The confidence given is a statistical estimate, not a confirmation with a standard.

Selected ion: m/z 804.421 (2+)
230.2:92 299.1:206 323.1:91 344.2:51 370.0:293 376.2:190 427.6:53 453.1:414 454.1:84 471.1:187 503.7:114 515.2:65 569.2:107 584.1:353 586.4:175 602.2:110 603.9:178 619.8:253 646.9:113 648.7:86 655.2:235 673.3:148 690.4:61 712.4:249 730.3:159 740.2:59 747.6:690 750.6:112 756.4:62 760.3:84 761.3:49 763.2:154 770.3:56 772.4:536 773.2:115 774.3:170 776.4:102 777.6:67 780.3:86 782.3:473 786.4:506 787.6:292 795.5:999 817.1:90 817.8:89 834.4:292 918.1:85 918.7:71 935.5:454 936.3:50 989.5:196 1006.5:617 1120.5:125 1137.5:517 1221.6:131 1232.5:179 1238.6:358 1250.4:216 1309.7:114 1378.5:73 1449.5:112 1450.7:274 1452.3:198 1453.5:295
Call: [+42.0106]-AANATMATSGSARK[+229.1629] [0.99]
PTMs: acetylation on the N-terminus and a TMT 6/10/11-plex tag on K14; Calculated mass: 1606.8300 Da; Share of listed intensity explained: 62%; Protein: Eukaryotic initiation factor 4A-III (Eif4a3, Q91VC3); Position in protein: 2-15; Protein's organism: Mus musculus; Residues the ladder does not order: A1-A2, S9-G10, S11-R13
Fragment assignments:
| m/z | ion |
|---|---|
| 299.1 | b3 |
| 370.0 | b4 |
| 376.2 | y1 |
| 453.1 | b5-H2O |
| 471.1 | b5 |
| 503.7 | y8 2+ |
| 515.2 | y2-NH3 |
| 569.2 | y9 2+ |
| 584.1 | b6-H2O |
| 586.4 | y3-NH3 |
| 602.2 | b6 |
| 619.8 | y10 2+ |
| 655.2 | b7-H2O |
| 673.3 | b7 or y4-NH3 |
| 690.4 | y4 |
| 712.4 | y12 2+ |
| 730.3 | y5-NH3 |
| 747.6 | y13 2+ or y5 |
| 756.4 | b8-H2O |
| 774.3 | b8 |
| 795.5 | precursor-H2O 2+ |
| 834.4 | y6 |
| 935.5 | y7 |
| 936.3 | y7 isotope |
| 989.5 | y8-NH3 |
| 1006.5 | y8 |
| 1137.5 | y9 |
| 1221.6 | y10-NH3 |
| 1232.5 | b13 |
| 1238.6 | y10 |
| 1309.7 | y11 |

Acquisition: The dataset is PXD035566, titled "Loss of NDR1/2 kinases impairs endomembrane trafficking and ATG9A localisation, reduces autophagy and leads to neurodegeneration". Sample: Mus musculus. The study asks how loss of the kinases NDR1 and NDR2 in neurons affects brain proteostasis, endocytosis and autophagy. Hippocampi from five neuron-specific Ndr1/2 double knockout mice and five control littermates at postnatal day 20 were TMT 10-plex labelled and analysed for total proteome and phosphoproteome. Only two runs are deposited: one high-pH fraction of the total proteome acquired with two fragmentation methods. The enzyme used for digestion was trypsin. The mass spectrometer used was Orbitrap Eclipse, with CID as the fragmentation method. Fragments were measured at unit resolution, so match them within 0.5 m/z.